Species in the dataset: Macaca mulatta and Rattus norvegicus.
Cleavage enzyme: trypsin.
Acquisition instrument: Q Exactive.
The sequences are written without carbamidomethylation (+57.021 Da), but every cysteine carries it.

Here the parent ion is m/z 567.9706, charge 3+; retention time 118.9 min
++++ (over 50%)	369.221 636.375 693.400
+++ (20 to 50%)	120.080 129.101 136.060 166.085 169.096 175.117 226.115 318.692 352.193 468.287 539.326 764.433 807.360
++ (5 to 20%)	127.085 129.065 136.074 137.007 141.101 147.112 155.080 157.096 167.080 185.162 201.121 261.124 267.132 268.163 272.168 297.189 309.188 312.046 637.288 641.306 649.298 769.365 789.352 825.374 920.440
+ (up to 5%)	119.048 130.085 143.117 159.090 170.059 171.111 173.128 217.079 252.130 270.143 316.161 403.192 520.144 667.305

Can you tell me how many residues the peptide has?
17 residues.

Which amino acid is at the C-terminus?
Arginine [R].

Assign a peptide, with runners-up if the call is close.
TPAFSYASLAGPAVPPR
Reliability: secure

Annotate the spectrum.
{"175.117": "y1", "272.168": "y2", "369.221": "y3", "468.287": "y4", "539.326": "y5", "636.375": "y6", "318.692": "y6(2+)", "693.400": "y7", "764.433": "y8", "270.143": "b3", "667.305": "b6", "825.374": "b8", "352.193": "y3-NH3", "252.130": "b3-H2O", "649.298": "b6-H2O", "807.360": "b8-H2O", "920.440": "b9-H2O", "171.111": "a2", "127.085": "internal-GP-CO", "129.065": "internal-AG", "141.101": "internal-PA-CO", "155.080": "internal-GP", "169.096": "internal-PA", "173.128": "internal-SL-CO", "201.121": "internal-SL", "226.115": "internal-AGP", "268.163": "internal-PAV", "316.161": "internal-PAF", "403.192": "internal-PAFS", "637.288": "internal-PAFSYA", "120.080": "immonium F", "136.074": "immonium Y"}

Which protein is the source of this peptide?
Microtubule-associated protein 1A (Map1a, P34926, Rattus norvegicus), residues 1996 to 2012; number of other genes with the same peptide: 1.

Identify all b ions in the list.
b3, b6 and b8.

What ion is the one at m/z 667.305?
m/z 667.305, ion b6, the first 6 residues (TPAFSY), charge 1+.

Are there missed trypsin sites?
None were missed.